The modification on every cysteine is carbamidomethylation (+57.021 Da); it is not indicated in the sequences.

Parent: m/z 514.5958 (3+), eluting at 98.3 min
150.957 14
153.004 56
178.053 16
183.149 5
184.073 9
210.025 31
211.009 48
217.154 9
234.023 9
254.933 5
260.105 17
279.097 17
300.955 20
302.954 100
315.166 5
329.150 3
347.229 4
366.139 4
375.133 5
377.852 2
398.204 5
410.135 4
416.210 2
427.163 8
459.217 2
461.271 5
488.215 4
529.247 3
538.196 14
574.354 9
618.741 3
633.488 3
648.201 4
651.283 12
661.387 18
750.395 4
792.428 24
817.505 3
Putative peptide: YDMQIVMSLNTVK, 0.99
Modified residues: none
Formula: C67H112N16O21S2
Share of listed intensity explained: 24%
Cleavages seen: 9 of 12
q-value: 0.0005
Source protein: Apolipoprotein B-100 (LOC106571178, A0A1S3M854)
Location: 2446-2458
Protein's organism: Salmo salar
Residues whose order the peaks leave open: Y1-D2, T11-K13
Interpreted peaks: y3 = 347.23; y4 = 461.27; y5 = 574.35; y6 = 661.39; y7 = 792.43; b2 = 279.10; b3 = 410.14; b4 = 538.20; b5 = 651.28; int. SLN = 315.17; int. DMQ = 375.13; int. SLNT = 416.21; int. DMQI = 488.22

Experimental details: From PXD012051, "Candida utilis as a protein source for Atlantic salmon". organism=Salmo salar. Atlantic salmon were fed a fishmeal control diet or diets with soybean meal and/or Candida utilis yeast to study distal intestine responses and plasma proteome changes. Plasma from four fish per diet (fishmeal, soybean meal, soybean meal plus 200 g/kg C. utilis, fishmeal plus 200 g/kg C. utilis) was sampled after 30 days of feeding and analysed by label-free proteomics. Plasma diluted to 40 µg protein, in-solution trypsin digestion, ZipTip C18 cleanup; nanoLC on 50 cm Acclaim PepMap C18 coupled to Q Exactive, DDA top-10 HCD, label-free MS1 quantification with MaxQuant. The sample: material: blood plasma. Proteins were subjected to digestion with trypsin. The mass spectrometer was Q Exactive.